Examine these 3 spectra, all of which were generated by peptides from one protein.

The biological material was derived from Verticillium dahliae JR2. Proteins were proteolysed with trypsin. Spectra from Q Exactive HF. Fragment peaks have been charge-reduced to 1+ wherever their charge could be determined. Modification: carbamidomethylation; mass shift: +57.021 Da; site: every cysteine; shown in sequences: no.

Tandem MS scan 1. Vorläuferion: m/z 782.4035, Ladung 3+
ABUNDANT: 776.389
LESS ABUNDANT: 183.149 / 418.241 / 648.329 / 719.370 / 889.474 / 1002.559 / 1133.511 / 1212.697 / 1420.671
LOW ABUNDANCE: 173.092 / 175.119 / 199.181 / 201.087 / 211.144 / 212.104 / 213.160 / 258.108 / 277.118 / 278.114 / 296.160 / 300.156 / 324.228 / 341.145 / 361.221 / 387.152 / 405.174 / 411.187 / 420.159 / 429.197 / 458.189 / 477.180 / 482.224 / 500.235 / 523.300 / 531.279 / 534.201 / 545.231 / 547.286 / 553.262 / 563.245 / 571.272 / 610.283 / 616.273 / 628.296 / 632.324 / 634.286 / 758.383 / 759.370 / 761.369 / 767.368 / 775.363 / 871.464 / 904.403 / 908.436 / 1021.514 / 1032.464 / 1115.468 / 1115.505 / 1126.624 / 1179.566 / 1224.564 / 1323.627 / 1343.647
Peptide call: EALDAAGFEQTPIILGATEGSVR (confidence 99%)
Interpreted peaks: y1 at 175.12, y3 at 361.22, y4 at 418.24, y5 at 547.29, y6 at 648.33, y7 at 719.37, y8 at 776.39, y9 at 889.47, y10 at 1002.56, y12 at 1212.70, b2 at 201.09, b4 at 429.20, b5 at 500.24, b6 at 571.27, b7 at 628.30, b8 at 775.36, b9 at 904.40, b10 at 1032.46, b11 at 1133.51, b13 at 1343.65, y8-H2O at 758.38, y8-NH3 at 759.37, y9-H2O at 871.46, b3-H2O at 296.16, b4-H2O at 411.19, b5-H2O at 482.22, b6-H2O at 553.26, b7-H2O at 610.28, b11-H2O at 1115.51, a2 at 173.09, internal PI-CO at 183.15, internal PI at 211.14, internal EQ at 258.11, internal FE at 277.12, internal ALD at 300.16, internal PII at 324.23, internal FEQ at 405.17

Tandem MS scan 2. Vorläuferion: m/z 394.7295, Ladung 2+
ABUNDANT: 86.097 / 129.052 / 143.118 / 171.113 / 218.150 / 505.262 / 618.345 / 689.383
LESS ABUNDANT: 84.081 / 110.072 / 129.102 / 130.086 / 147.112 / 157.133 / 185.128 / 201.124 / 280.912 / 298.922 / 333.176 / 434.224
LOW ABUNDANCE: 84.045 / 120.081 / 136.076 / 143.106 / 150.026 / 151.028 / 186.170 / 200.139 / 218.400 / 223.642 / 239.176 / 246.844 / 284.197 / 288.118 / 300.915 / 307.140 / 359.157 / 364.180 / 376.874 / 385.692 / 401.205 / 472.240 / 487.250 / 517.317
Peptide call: VALATDAK (confidence 99%)
Interpreted peaks: y1 at 147.11, y2 at 218.15, y3 at 333.18, y4 at 434.22, y5 at 505.26, y6 at 618.35, y7 at 689.38, b2 at 171.11, b3 at 284.20, y1-H2O at 129.10, y1-NH3 at 130.09, y2-H2O at 200.14, y2-NH3 at 201.12, y5-H2O at 487.25, a2 at 143.12, internal AL-CO at 157.13, internal AL at 185.13, internal ATD at 288.12, internal ATDA at 359.16, internal LATD at 401.21, Imm-K-NH3 at 84.08, Imm-L/I at 86.10

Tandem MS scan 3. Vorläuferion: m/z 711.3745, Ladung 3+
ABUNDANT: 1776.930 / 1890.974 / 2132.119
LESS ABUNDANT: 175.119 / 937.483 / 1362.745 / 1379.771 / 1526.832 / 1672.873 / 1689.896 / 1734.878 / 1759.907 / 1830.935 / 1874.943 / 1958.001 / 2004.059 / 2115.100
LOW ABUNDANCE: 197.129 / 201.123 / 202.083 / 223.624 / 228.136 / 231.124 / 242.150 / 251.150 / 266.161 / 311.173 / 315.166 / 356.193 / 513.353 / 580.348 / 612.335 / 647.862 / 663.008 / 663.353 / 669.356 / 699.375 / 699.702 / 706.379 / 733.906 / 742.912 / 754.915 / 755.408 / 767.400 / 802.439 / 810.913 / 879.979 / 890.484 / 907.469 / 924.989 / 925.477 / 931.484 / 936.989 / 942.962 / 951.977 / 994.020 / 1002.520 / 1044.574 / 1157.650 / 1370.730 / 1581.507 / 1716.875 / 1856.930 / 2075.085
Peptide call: GAINSYFGYGGYGRRPLKR (confidence 99%)
Interpreted peaks: y1 at 175.12, y4 at 513.35, y10++ at 580.35, y12 at 1379.77, y13 at 1526.83, y14 at 1689.90, y15 at 1776.93, y16 at 1890.97, y17 at 2004.06, y18 at 2075.09, b3 at 242.15, b4 at 356.19, b18 at 1958.00, y12-NH3 at 1362.75, y13-NH3++ at 755.41, y14-NH3 at 1672.87, y15-NH3 at 1759.91, y16-H2O++ at 936.99, y16-NH3++ at 937.48, y17-NH3++ at 994.02, precursor at 2132.12, internal NS at 202.08, internal IN at 228.14, internal INS at 315.17

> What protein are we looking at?
Dihydrodipicolinate synthase (BJF96_g6072, A0A2J8C0U8).

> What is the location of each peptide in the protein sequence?
EALDAAGFEQTPIILGATEGSVR (81-103), VALATDAK (196-203), GAINSYFGYGGYGRRPLKR (284-302).

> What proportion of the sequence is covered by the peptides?
50 out of 325 residues (15%).